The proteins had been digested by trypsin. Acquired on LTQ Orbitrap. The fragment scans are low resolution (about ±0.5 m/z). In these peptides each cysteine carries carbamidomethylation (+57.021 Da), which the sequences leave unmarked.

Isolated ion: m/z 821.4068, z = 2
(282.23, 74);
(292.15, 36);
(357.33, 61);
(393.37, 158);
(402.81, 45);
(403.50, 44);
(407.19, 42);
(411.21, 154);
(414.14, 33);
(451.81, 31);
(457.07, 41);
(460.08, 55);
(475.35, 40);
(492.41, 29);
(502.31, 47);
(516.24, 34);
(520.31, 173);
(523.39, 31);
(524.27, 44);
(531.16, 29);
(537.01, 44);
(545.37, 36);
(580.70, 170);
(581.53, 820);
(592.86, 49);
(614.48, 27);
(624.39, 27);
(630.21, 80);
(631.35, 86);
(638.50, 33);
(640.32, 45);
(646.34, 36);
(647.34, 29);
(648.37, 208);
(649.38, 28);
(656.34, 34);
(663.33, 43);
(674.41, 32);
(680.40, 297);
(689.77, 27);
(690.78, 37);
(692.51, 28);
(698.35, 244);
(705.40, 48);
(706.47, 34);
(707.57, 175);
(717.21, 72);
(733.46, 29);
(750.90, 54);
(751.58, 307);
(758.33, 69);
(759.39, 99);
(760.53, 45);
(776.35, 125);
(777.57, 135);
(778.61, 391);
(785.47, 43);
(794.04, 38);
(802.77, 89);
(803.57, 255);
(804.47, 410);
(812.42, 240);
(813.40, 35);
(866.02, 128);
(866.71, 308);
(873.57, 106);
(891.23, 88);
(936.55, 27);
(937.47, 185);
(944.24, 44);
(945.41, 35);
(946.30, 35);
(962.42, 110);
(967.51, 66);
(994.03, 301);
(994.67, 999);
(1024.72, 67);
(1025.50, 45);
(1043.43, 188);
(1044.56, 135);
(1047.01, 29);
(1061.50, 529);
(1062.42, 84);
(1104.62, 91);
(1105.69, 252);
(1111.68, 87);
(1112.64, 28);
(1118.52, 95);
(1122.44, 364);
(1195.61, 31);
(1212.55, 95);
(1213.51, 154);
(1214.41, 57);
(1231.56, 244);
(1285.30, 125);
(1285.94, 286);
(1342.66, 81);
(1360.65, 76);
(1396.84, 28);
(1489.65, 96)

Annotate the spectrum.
{"282.23": "y2", "411.21": "y3", "524.27": "y4", "581.53": "y5", "680.40": "y6", "751.58": "y7", "866.71": "y8", "937.47": "y9", "994.67": "y10", "1122.44": "y11", "707.57": "y13²⁺", "357.33": "b3", "520.31": "b4", "648.37": "b5", "705.40": "b6", "776.35": "b7", "891.23": "b8", "962.42": "b9", "1061.50": "b10", "1118.52": "b11", "1231.56": "b12", "1360.65": "b13", "1489.65": "b14", "393.37": "y3-H2O", "663.33": "y6-NH3", "733.46": "y7-H2O", "1104.62": "y11-H2O", "502.31": "b4-H2O", "630.21": "b5-H2O", "631.35": "b5-NH3", "758.33": "b7-H2O", "759.39": "b7-NH3", "1043.43": "b10-H2O", "1213.51": "b12-H2O", "1342.66": "b13-H2O", "492.41": "a4", "812.42": "parent-H2O²⁺", "649.38": "b5 iso1", "760.53": "b7-NH3 iso1", "1062.42": "b10 iso1", "1214.41": "b12-H2O iso1"}

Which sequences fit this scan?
{"IDQYQGADAVGLEEK(+6)": "99%"}

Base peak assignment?
The ion at m/z 994.67 is y10, corresponding to the last 10 residues (GADAVGLEEK), charge 1+.